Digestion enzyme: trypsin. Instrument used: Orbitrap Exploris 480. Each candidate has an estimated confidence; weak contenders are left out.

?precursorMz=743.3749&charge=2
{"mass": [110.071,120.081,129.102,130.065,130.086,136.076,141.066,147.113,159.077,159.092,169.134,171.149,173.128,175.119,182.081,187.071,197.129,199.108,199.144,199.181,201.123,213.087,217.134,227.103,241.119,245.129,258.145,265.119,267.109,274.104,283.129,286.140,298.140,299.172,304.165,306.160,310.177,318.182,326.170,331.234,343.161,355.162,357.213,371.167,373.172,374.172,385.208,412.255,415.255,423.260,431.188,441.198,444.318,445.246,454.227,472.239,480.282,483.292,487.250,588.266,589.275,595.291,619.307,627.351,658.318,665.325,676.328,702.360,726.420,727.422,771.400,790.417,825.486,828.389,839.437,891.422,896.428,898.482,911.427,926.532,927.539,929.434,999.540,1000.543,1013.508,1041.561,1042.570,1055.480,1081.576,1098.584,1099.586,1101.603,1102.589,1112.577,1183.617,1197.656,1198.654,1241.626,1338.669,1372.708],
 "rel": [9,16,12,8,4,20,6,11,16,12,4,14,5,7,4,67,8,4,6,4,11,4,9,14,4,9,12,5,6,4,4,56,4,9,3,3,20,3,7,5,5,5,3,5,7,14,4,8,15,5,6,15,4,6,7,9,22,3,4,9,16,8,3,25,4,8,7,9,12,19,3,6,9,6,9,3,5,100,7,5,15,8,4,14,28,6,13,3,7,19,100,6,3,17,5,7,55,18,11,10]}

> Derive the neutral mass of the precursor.
M = (m/z − 1.00728) × 2 = 1484.735 Da.

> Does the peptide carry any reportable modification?
No modifications to list.

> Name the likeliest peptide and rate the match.
FPEVDPVLGPEMR 0.99

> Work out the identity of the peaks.
120.081  immonium F
175.119  y1
217.134  a2
245.129  b2
306.160  y2
326.170  internal PEV
374.172  b3
441.198  internal PEVD
588.266  b5
589.275  y5
702.360  y6
898.482  y8
1013.508  y9
1112.577  y10
1241.626  y11
1338.669  y12